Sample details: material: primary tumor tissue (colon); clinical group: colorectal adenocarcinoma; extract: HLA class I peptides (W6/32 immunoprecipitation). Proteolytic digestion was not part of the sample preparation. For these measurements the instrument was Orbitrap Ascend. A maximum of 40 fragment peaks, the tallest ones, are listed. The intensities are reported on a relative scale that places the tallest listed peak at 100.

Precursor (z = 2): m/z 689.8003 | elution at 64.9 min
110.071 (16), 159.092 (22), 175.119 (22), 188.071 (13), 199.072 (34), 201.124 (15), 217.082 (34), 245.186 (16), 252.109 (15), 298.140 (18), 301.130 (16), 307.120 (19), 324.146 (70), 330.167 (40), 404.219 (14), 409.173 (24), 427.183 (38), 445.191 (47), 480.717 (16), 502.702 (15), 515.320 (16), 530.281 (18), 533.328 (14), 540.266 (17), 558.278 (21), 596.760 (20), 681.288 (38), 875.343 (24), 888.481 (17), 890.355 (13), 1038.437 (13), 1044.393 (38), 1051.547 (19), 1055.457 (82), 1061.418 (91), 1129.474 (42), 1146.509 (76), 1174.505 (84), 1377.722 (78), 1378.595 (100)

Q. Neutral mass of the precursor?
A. 1377.586 Da = 2 × (m/z − 1.00728).

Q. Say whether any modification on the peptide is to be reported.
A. None.

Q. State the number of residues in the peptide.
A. 11 amino acid residues.

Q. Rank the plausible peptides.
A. WHDEQGHNGLW
Reliability: 99%

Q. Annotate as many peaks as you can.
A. 110.071 H immonium; 159.092 W immonium; 324.146 b2; 502.702 b8++; 596.760 y10++; 681.288 p-NH3++; 890.355 b7; 1038.437 y9-NH3; 1044.393 b9-NH3; 1055.457 y9; 1061.418 b9; 1146.509 a10; 1174.505 b10; 1378.595 p